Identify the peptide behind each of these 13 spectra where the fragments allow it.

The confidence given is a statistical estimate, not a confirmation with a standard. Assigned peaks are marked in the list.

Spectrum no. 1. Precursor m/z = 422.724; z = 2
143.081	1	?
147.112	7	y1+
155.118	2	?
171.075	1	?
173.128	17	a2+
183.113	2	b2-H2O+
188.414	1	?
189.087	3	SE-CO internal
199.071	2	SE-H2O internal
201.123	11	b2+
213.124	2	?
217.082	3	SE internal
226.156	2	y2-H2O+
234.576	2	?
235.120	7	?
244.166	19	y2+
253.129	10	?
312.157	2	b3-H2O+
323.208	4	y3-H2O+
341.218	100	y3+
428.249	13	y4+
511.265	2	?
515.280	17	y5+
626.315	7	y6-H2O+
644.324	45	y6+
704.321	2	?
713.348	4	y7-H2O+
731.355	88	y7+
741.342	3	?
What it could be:
1. LSESSPPK [secure, 99%]
Modified residues: none | Elemental formula: C36H61N9O14 | Theoretical neutral mass: 843.4338 Da | Share of listed intensity explained: 92% | Bond coverage: 7 of 7 | Organism: Homo sapiens | Measured neutral mass: 843.433 Da

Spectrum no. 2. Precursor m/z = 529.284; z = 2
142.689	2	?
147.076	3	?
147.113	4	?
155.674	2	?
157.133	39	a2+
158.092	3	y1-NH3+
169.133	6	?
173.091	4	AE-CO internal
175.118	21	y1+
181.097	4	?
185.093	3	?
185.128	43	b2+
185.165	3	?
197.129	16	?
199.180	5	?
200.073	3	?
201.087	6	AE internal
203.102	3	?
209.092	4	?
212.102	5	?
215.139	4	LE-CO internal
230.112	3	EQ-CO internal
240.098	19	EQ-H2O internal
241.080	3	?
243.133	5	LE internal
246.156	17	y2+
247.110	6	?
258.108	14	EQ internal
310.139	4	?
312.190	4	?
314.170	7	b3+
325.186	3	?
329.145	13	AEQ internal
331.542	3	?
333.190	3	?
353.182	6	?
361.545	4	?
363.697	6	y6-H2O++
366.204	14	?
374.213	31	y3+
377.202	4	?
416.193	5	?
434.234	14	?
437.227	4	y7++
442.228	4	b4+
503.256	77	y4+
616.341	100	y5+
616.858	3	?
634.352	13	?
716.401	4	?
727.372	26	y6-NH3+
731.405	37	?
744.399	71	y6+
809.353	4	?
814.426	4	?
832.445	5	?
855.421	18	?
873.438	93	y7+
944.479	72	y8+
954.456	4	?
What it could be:
1. LAEQLEQAR [secure, 99%]
Modified residues: none | Elemental formula: C44H76N14O16 | Theoretical neutral mass: 1056.5564 Da | Share of listed intensity explained: 75% | Bond coverage: 8 of 8 | Organism: Homo sapiens | Measured neutral mass: 1056.553 Da

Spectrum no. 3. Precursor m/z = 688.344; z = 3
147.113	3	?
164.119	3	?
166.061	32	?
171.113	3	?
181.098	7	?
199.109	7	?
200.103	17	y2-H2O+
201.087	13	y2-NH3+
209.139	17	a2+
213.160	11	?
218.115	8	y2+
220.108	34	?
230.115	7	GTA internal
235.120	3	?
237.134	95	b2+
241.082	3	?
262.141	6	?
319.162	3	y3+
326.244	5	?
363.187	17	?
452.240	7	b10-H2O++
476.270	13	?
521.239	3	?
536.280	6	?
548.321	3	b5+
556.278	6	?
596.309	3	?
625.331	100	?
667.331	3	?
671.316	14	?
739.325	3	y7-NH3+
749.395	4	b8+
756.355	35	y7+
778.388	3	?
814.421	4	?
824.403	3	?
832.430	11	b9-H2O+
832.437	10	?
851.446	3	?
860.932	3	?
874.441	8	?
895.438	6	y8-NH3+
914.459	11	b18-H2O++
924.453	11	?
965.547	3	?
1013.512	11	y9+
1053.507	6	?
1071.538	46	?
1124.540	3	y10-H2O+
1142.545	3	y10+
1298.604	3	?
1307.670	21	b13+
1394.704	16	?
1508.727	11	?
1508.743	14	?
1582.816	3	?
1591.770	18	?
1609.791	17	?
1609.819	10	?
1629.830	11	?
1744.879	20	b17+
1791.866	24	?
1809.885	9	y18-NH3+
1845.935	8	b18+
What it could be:
1. VHPTLGSGTAETRPPENTQA [probable, 90%]
Modified residues: none | Elemental formula: C86H139N27O32 | Theoretical neutral mass: 2062.0079 Da | Share of listed intensity explained: 38% | Bond coverage: 8 of 19 | Organism: Homo sapiens | Measured neutral mass: 2062.010 Da

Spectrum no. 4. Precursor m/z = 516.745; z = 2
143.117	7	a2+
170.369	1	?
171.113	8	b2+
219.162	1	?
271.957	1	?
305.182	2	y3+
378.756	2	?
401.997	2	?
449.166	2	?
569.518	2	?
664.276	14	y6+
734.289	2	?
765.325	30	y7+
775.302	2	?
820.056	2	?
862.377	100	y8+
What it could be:
1. VAPTDDETGK [probable, 85%]
Modified residues: none | Elemental formula: C42H69N11O19 | Theoretical neutral mass: 1031.4771 Da | Share of listed intensity explained: 90% | Bond coverage: 4 of 9 | Organism: Homo sapiens | Measured neutral mass: 1031.475 Da

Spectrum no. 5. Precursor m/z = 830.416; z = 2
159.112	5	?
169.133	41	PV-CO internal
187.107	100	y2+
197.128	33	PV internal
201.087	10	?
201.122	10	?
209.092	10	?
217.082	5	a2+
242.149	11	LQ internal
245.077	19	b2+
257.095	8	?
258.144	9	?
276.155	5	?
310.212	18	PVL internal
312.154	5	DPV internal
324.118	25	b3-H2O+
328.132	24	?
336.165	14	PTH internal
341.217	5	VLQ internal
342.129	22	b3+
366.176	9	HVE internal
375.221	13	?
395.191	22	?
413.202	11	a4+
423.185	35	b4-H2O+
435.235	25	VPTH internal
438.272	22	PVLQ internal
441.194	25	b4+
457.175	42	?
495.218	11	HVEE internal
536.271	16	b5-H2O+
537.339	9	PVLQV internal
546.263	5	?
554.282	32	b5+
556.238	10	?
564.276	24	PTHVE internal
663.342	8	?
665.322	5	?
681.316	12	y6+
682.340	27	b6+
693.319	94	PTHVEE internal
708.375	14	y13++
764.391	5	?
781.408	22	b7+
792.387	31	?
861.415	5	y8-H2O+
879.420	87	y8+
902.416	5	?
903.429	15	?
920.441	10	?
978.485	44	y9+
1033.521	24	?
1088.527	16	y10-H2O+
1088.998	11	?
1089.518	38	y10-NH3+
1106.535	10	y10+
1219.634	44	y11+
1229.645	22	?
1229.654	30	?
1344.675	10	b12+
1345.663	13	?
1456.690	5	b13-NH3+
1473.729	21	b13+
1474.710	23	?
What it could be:
1. EDPVLQVPTHVEEPA [secure, 99%]
Modified residues: none | Elemental formula: C73H114N18O26 | Theoretical neutral mass: 1658.8152 Da | Share of listed intensity explained: 72% | Bond coverage: 9 of 14 | Organism: Homo sapiens | Measured neutral mass: 1658.817 Da

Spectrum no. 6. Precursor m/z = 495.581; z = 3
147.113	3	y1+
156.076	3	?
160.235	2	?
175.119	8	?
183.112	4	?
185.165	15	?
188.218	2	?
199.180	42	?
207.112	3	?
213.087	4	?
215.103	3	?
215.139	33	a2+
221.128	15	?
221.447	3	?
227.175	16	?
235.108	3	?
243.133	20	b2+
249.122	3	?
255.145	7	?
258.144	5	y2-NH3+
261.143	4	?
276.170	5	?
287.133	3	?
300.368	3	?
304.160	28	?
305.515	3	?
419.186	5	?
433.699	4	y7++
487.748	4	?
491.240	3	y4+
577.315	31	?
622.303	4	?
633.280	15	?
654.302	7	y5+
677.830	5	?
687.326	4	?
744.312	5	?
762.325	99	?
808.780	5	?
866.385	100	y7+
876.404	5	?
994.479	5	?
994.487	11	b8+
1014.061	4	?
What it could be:
1. LETFKPDYSEQK [favoured, 80%]
Measured neutral mass: 1483.721 Da

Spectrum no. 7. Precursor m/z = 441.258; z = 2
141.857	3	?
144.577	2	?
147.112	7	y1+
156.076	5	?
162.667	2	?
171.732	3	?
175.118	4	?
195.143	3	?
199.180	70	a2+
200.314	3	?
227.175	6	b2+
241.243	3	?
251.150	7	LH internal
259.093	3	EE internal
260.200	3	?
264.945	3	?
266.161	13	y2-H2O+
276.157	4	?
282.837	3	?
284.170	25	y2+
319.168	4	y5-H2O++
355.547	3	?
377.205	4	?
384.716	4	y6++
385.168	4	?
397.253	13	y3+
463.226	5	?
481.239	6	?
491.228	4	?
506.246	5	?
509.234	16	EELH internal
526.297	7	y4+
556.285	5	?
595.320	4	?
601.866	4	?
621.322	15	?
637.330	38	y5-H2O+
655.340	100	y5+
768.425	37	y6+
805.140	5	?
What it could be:
1. LIEELHK [secure, 99%]
Modified residues: none | Elemental formula: C40H68N10O12 | Theoretical neutral mass: 880.5018 Da | Share of listed intensity explained: 77% | Bond coverage: 6 of 6 | Organism: Homo sapiens | Measured neutral mass: 880.501 Da

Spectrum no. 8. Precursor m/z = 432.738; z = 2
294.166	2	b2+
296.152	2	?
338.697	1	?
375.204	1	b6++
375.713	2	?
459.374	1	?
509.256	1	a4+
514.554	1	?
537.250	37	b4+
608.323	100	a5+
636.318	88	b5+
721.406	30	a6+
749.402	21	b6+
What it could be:
1. HRENVIP [probable, 95%]
Modified residues: none | Elemental formula: C37H61N13O11 | Theoretical neutral mass: 863.4613 Da | Share of listed intensity explained: 97% | Bond coverage: 4 of 6 | Organism: Homo sapiens | Measured neutral mass: 863.461 Da

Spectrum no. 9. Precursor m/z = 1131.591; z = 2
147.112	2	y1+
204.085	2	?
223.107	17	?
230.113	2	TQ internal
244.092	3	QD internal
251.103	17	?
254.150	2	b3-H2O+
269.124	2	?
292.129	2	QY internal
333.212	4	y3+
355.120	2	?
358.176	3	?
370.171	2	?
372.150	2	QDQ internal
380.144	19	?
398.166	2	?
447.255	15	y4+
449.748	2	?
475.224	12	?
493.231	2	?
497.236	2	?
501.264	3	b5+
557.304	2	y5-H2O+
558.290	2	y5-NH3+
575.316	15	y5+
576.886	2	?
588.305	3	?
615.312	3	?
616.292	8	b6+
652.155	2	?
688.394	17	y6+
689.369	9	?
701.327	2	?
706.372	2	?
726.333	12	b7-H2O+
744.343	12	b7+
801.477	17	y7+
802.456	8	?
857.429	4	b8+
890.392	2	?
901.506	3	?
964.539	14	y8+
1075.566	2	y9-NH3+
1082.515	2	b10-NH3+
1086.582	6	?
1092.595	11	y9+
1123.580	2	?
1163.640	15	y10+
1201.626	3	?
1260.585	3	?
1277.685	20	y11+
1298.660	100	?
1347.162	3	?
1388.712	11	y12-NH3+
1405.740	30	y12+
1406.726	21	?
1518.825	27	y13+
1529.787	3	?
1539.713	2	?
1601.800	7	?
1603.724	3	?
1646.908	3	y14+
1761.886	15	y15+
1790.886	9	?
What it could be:
1. ITGTQDQIQNAQYLLQNSVK [secure, 99%]
Modified residues: none | Elemental formula: C97H160N28O34 | Theoretical neutral mass: 2261.1652 Da | Share of listed intensity explained: 49% | Bond coverage: 14 of 19 | Organism: Homo sapiens | Measured neutral mass: 2261.167 Da

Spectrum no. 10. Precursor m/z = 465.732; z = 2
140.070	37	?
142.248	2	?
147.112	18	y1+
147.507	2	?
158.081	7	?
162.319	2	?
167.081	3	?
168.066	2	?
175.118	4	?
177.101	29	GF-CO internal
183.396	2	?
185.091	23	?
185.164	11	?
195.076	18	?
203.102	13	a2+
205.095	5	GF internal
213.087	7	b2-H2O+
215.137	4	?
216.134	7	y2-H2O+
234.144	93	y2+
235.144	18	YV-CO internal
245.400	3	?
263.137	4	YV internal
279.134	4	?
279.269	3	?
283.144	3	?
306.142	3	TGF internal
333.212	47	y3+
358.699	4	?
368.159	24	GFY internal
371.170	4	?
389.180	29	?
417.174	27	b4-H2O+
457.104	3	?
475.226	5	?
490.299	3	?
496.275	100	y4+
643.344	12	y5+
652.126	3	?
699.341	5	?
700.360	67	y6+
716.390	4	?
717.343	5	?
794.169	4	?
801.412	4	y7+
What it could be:
1. ETGFYVSK [secure, 99%]
Modified residues: none | Elemental formula: C43H63N9O14 | Theoretical neutral mass: 929.4494 Da | Share of listed intensity explained: 71% | Bond coverage: 7 of 7 | Organism: Homo sapiens | Measured neutral mass: 929.449 Da

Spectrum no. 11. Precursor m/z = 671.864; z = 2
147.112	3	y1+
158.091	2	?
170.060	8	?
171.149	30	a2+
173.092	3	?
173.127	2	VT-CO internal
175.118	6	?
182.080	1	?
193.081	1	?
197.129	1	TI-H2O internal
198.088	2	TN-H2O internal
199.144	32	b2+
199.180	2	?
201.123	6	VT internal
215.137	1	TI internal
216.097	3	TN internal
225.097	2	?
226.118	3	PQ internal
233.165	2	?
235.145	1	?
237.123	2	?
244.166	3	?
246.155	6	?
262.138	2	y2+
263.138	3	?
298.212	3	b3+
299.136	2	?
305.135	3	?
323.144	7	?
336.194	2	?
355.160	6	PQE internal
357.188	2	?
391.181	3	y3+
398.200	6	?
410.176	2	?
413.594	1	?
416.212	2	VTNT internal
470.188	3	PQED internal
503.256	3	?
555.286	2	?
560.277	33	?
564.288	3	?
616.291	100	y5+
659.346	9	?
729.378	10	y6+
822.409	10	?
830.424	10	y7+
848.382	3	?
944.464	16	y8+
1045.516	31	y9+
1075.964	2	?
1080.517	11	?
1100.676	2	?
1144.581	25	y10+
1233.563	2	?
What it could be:
1. VVVTNTIPQEDK [secure, 99%]
Modified residues: none | Elemental formula: C58H99N15O21 | Theoretical neutral mass: 1341.7140 Da | Share of listed intensity explained: 67% | Bond coverage: 9 of 11 | Measured neutral mass: 1341.713 Da

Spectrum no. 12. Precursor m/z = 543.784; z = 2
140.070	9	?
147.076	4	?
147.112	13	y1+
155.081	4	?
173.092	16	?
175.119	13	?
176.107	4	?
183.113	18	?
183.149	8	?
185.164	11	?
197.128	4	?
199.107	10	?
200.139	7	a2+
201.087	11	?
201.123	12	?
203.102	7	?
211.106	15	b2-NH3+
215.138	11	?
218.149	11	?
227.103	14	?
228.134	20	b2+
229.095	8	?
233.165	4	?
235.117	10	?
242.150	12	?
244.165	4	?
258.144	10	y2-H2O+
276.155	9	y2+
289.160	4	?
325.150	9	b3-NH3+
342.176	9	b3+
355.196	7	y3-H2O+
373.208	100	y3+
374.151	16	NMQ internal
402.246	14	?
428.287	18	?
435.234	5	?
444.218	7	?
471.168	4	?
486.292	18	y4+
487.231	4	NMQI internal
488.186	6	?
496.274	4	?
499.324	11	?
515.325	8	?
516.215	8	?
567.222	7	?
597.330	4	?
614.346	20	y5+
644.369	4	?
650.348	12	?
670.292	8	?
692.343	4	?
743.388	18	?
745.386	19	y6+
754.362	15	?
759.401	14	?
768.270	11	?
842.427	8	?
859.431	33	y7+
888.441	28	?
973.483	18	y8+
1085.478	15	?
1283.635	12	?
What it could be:
1. LNNMQIPEK [secure, 99%]
Modified residues: none | Elemental formula: C46H79N13O15S | Theoretical neutral mass: 1085.5539 Da | Share of listed intensity explained: 42% | Bond coverage: 8 of 8 | Organism: Homo sapiens | Measured neutral mass: 1085.553 Da

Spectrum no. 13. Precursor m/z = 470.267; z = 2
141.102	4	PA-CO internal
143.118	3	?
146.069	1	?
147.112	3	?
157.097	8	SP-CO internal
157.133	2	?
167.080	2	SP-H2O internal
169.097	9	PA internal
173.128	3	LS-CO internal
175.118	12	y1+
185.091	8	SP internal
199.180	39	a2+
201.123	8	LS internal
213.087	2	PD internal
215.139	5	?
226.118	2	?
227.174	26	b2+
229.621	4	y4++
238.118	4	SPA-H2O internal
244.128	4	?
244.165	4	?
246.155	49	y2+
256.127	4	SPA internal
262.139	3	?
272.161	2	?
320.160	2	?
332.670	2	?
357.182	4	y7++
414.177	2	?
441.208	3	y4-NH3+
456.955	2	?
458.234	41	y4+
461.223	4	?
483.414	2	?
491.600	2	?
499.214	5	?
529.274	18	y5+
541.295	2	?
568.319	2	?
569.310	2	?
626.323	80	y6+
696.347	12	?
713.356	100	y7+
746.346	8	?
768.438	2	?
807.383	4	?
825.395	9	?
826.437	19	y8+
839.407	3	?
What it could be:
1. ILSPAPDAR [secure, 99%]
Modified residues: none | Elemental formula: C41H70N12O13 | Theoretical neutral mass: 938.5185 Da | Share of listed intensity explained: 82% | Bond coverage: 7 of 8 | Organism: Homo sapiens | Measured neutral mass: 938.519 Da

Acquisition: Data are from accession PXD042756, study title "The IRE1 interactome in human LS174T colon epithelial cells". The origin of the sample is Homo sapiens. Protease used: trypsin. The data come from Q Exactive. The peak lists were processed by MaxQuant, which moves fragments of known charge to their 1+ m/z.